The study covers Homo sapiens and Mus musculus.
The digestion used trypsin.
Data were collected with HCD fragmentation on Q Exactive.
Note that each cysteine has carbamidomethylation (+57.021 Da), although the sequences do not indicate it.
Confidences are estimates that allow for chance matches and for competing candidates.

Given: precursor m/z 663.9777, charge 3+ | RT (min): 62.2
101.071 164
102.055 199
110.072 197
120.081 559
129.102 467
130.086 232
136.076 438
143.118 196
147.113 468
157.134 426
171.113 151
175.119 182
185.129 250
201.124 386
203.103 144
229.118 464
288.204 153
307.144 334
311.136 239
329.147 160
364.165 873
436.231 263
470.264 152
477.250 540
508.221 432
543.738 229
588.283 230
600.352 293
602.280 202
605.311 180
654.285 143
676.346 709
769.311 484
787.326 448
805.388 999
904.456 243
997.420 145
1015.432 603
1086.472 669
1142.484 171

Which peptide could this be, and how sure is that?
{"EGAREEDLDAVEAQIGCK": "near certain, 99%"}

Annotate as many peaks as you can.
101.071 imm(Q), 102.055 a1+, 129.102 y1-H2O+, 130.086 y1-NH3+, 143.118 AV-CO internal, 147.113 y1+, 171.113 AV internal, 201.124 DL-CO internal, 229.118 DL internal, 307.144 y2+, 311.136 EAQ-H2O internal, 329.147 EAQ internal, 364.165 y3+, 477.250 y4+, 508.221 b9++, 543.738 b10++, 588.283 y5-NH3+, 605.311 y5+, 654.285 b6-H2O+, 676.346 y6+, 769.311 b7-H2O+, 787.326 b7+, 805.388 y7+, 904.456 y8+, 997.420 b9-H2O+, 1015.432 b9+, 1086.472 b10+